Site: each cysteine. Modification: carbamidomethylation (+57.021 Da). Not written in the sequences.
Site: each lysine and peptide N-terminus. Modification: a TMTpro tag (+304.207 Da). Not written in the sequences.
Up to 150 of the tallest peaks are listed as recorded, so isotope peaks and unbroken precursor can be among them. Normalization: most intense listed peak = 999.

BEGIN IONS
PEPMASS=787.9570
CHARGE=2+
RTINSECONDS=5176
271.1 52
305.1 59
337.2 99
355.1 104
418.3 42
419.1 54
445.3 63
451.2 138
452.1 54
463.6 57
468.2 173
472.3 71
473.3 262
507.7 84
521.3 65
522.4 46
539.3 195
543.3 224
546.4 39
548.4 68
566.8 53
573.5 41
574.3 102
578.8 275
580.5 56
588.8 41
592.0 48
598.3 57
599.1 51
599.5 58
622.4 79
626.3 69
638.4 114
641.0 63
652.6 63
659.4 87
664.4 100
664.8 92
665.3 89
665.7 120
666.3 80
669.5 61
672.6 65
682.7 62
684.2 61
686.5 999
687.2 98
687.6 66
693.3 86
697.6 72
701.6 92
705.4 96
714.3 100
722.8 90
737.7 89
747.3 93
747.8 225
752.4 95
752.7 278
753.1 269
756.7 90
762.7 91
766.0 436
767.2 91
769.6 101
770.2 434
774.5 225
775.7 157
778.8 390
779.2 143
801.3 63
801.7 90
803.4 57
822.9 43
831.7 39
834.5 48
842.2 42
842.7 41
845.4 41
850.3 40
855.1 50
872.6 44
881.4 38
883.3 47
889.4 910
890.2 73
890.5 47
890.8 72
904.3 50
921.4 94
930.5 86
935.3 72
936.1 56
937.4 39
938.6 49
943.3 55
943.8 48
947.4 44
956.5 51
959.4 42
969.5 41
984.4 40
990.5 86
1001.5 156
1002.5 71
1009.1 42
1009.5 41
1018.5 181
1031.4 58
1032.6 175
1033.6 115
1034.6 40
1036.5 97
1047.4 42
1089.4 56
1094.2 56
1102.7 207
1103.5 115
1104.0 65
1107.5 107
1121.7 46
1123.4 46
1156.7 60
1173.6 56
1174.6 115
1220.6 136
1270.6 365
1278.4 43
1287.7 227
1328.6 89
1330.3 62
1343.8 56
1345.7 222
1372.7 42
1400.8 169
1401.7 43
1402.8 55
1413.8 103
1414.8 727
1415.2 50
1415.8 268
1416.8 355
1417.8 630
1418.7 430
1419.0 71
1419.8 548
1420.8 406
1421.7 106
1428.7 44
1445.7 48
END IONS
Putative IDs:
- PATAEDLTAILR | near certain
Chemical formula: C63[13C]7H120N16[15N]2O22 | Error: -0.4 ppm | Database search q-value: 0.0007 | Protein's organism: Streptomyces formicae | Neutral mass: 1573.899 Da | Order taken from the database: P1-A2
Annotation: [(686.5, "y6"), (889.4, "b6"), (778.8, "precursor-H2O 2+"), (473.3, "b2"), (1287.7, "b10"), (774.5, "b5"), (1102.7, "y10"), (1400.8, "b11"), (1001.5, "y9"), (1174.6, "b9"), (574.3, "b3"), (930.5, "y8"), (472.3, "y4"), (445.3, "a2"), (1401.7, "b11 isotope"), (573.5, "y5"), (546.4, "a3")]

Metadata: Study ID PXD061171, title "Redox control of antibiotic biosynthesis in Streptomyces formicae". Taxon: Streptomyces formicae. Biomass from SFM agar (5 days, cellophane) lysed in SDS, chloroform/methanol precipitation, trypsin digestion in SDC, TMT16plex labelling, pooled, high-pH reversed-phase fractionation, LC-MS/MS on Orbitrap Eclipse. The sample: material: whole-cell biomass; medium: SFM agar; time: 5 days growth. The enzyme used for digestion was trypsin. Instrument used: Orbitrap Eclipse. Fragmentation used: CID. Fragments were measured at unit resolution, so match them within 0.5 m/z.